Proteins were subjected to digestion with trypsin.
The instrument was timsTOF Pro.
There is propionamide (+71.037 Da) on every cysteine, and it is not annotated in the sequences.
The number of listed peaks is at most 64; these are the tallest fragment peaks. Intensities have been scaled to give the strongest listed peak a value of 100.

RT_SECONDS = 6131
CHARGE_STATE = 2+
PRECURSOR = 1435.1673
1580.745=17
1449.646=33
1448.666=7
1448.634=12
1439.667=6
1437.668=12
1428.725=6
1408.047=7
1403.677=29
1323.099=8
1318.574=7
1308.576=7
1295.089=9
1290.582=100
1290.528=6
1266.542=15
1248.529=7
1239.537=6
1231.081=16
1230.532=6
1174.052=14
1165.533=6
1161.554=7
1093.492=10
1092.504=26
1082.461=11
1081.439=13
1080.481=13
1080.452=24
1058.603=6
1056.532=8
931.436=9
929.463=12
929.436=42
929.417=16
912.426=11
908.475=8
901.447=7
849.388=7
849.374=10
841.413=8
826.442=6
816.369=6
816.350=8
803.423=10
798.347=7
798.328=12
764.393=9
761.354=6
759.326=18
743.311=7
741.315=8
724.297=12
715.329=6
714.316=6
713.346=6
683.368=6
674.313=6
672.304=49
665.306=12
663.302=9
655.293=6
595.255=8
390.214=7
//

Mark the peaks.
1290.582 = y11 | 672.304 = b6 | 929.436 = b9 | 1449.646 = b13-NH3 | 1403.677 = y12 | 1092.504 = b10 | 1080.452 = y9 | 759.326 = b7 | 1266.542 = b11 | 912.426 = b9-NH3 | 663.302 = y6 | 816.350 = b8 | 1323.099 = y23^2 | 741.315 = b7-H2O | 1448.666 = b13-H2O | 1248.529 = b11-H2O | 901.447 = a9 | 390.214 = y3 | 849.388 = y7 | 798.347 = b8-H2O

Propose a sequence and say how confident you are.
[Gln->pyro-Glu]-QLGENFSGIYCSLLPLGCWSADSQR
P(correct): 0.99